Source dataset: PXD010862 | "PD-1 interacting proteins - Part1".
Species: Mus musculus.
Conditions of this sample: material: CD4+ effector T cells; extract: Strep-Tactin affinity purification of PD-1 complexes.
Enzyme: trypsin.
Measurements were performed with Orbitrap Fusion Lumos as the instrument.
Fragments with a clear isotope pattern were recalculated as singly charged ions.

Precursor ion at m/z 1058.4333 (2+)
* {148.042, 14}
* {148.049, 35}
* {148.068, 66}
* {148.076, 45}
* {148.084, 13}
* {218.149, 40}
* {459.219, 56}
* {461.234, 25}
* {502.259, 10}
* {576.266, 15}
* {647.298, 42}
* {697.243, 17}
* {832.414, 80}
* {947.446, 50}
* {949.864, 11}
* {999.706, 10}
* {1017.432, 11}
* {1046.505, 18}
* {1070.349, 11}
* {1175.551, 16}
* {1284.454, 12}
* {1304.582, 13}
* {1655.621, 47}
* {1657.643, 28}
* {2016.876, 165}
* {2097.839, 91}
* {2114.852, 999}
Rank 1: KGTGDC(+47.98)SDEEVDGKADGADAK (prob. 85%)
Modifications: trioxidation on C6
Molecular formula: C80H130N24O41S
Mass error: -1.2 ppm
Bonds covered: 11 of 20
From protein: Myosin-9 (Myh9, Q8VDD5)
Species: Mus musculus
Measured neutral mass: 2114.852 Da
Stretches of unproven order: K1-D5, C6-S7, G13-K14, G17-D19, A20-K21
Annotated peaks:
218.149,y2
459.219,b5
461.234,y5
576.266,y6
647.298,y7
697.243,b7
832.414,y9
947.446,y10
949.864,b19(2+)
1046.505,y11
1070.349,b10
1175.551,y12
1284.454,b12
1304.582,y13
1655.621,b16
1657.643,y16